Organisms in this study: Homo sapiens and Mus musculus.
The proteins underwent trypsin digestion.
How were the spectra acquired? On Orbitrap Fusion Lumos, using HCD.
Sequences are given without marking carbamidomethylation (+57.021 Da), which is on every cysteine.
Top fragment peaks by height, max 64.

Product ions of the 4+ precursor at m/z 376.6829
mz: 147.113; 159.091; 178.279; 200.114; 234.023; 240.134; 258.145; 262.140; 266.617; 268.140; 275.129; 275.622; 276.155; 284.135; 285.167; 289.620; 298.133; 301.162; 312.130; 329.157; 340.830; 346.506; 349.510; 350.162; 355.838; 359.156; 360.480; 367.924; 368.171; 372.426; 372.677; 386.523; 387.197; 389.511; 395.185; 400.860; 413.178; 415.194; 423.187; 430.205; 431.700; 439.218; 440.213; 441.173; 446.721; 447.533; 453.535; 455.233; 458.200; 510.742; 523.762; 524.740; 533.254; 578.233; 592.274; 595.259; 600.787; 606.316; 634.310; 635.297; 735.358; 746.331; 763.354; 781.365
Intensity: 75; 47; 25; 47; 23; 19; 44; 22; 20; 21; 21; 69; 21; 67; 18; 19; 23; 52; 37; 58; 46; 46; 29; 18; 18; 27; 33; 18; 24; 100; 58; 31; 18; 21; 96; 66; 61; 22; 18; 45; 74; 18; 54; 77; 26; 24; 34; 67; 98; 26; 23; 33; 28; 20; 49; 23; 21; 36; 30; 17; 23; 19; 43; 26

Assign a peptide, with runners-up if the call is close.
[Carbamyl]-REEHQRWYEK
Confidence: 85%
Lower-ranked matches: another sequence or form, 15%

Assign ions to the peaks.
- 147.113: y1+
- 276.155: y2+
- 439.218: y3+
- 455.233: y6++
- 523.762: y7++
- 349.510: y7+++
- 200.114: b1+
- 329.157: b2+
- 458.200: b3+
- 595.259: b4+
- 298.133: b4++
- 440.213: b6++
- 533.254: b7++
- 355.838: b7+++
- 258.145: y2-H2O+
- 446.721: y6-NH3++
- 312.130: b2-NH3+
- 441.173: b3-NH3+
- 578.233: b4-NH3+
- 289.620: b4-NH3++
- 431.700: b6-NH3++
- 524.740: b7-NH3++
- 301.162: a2+
- 430.205: a3+
- 372.426: p-NH3++++
- 285.167: int QR
- 634.310: int QRWY
- 635.297: int RWYE
- 159.091: immonium W
- 372.677: p-NH3++++ M+1

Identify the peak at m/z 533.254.
m/z 533.254 is due to b7++, that is, the first 7 residues (REEHQRW), charge 2+.